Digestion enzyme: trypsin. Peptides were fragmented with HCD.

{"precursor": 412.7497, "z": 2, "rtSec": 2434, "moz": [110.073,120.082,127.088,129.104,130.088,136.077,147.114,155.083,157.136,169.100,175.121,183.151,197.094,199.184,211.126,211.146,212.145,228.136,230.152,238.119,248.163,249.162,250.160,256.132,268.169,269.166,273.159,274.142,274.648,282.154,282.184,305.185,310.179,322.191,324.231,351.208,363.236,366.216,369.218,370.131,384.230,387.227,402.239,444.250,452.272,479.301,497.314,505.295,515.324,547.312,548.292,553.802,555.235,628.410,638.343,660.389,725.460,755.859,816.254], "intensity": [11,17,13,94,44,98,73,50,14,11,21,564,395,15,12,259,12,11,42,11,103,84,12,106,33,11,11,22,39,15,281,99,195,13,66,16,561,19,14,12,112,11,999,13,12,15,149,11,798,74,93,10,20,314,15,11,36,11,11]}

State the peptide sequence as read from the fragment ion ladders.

For the precursor at m/z 412.7497 in charge state 2+, the neutral mass is 823.485 Da.

Here is the y series, read from the C-terminus and starting from water plus a proton (19.018):
y1 147.114: +128.096 = K
y2 248.163: +101.049 = T
y3 305.185: +57.022 = G
y4 402.239: +97.054 = P
y5 515.324: +113.085 = L/I
y6 628.410: +113.086 = L/I
y7 725.460: +97.050 = P
How far from the last y ion to MH+? 99.03 = G with the terminal +42.01

b ladder (N-terminus first), start = proton (1.007):
b 197.094: +196.087 = unidentified residues
b 310.179: +113.085 = L/I

Record: peptide (ac)-GPILPGTK, matched; mass 823.480 Da, calculated. The ladders do not distinguish L from I.

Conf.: confident
Identified fragments: 402.239 (y4) | 515.324 (y5) | 183.151 (PI-CO internal) | 363.236 (y7 2+) | 197.094 (b2) | 628.410 (y6) | 282.184 (a3) | 211.146 (PI internal) | 310.179 (b3) | 497.314 (y5-H2O) | 384.230 (y4-H2O) | 256.132 (PGT internal) | 248.163 (y2) | 305.185 (y3) | 129.104 (y1-H2O) | 249.162 (y5-H2O 2+) | 147.114 (y1) | 324.231 (PIL internal) | 155.083 (PG internal) | 130.088 (y1-NH3) | 230.152 (y2-H2O) | 725.460 (y7) | 268.169 (LPG internal) | 369.218 (LPGT internal) | 127.088 (PG-CO internal) | 238.119 (PGT-H2O internal) | 169.100 (a2)